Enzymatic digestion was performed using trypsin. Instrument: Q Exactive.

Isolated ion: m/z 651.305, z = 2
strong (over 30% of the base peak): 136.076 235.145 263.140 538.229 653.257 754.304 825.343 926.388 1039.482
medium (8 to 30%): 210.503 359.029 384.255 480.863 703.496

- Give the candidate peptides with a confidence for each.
  YVITATN[+0.9840]SC[+57.0215]GSK
Match probability: 99%

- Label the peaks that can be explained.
  538.229 y(5); 653.257 y(6); 754.304 y(7); 825.343 y(8); 926.388 y(9); 1039.482 y(10); 263.140 b(2); 235.145 a(2); 136.076 immonium Y